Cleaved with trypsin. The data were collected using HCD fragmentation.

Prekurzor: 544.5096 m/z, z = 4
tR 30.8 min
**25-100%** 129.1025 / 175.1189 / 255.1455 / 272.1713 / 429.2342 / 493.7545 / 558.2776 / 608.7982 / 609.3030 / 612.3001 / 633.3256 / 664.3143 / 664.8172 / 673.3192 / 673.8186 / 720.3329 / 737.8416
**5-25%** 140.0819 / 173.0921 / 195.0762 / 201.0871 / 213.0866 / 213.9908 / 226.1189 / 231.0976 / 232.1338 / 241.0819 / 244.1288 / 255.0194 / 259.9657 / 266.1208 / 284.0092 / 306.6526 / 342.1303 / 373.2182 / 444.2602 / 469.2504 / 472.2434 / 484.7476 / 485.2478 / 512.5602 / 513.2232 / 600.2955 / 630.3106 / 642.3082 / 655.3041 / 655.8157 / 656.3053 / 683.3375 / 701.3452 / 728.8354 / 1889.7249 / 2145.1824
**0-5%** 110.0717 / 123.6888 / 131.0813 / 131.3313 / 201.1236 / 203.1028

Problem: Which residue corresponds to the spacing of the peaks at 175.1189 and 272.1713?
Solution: Subtraction gives 97.0524, which matches the residue mass of proline (P) (97.0528).

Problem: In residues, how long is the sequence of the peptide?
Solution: Length: 19 residues.

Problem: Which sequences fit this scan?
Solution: DKIDGTAEETEEREQATPR
Confidence: 0.99
Not ruled out: n/a

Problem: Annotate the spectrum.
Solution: internal TA = 173.09; y1 = 175.12; internal AE = 201.09; internal ET-CO = 203.10; internal ET-H2O = 213.09; b2-H2O = 226.12; internal ET = 231.10; b2 = 244.13; y2-NH3 = 255.15; y2 = 272.17; b6-H2O(2+) = 306.65; y3 = 373.22; y7(2+) = 429.23; y4 = 444.26; b4 = 472.24; y8-H2O(2+) = 484.75; y8-NH3(2+) = 485.25; y8(2+) = 493.75; y9(2+) = 558.28; y10-NH3(2+) = 600.30; y10(2+) = 608.80; y10(2+) isotope = 609.30; b6-H2O = 612.30; b6 = 630.31; y11-H2O(2+) = 664.31; y11-NH3(2+) = 664.82; y11(2+) = 673.32; b7-H2O = 683.34; b7 = 701.35; b13-H2O(2+) = 728.84; b13(2+) = 737.84